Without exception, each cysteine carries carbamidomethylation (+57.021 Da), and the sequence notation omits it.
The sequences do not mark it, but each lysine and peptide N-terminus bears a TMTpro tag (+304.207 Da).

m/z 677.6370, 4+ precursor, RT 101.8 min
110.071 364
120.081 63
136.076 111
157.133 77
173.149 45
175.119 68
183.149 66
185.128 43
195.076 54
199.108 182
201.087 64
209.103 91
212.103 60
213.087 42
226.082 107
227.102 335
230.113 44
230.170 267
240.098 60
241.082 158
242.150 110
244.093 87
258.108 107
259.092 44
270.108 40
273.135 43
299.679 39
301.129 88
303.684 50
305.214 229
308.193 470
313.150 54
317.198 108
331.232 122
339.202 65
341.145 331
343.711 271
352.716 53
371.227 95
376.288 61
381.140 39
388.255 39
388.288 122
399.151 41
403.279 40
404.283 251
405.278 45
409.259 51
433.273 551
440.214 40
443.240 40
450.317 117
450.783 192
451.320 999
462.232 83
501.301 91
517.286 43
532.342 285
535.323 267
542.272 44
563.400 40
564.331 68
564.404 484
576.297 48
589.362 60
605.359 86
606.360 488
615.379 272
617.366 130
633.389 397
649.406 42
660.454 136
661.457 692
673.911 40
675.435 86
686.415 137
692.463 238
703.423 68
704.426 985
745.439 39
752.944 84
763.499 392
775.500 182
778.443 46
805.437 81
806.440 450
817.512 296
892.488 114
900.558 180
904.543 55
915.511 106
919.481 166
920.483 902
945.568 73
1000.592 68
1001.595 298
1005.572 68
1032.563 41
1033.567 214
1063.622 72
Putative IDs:
1) QVTALQEEGTLGLYHAQLK (very strong)
PTMs: only the fixed ones; Formula: C109[13C]14H201N27[15N]4O36; Mass error: -0.5 ppm; Backbone bonds with an ion: 15 of 18; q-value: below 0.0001; Organism: Homo sapiens
Peak assignments:
451.320,y1
564.404,y2
692.463,y3
763.499,y4
900.558,y5
450.783,y5²⁺
1063.622,y6
617.366,y8²⁺
673.911,y9²⁺
752.944,y11²⁺
433.273,b1
532.342,b2
633.389,b3
704.426,b4
817.512,b5
945.568,b6
675.435,y3-NH3
615.379,b3-H2O
686.415,b4-H2O
405.278,a1
110.071,imm H
136.076,imm Y
305.214,cleaved tag

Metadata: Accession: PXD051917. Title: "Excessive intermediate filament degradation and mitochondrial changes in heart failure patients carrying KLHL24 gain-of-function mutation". The biological material was derived from Homo sapiens. The enzyme used for digestion was trypsin. Instrument: Orbitrap Exploris 480 (fragmentation by HCD).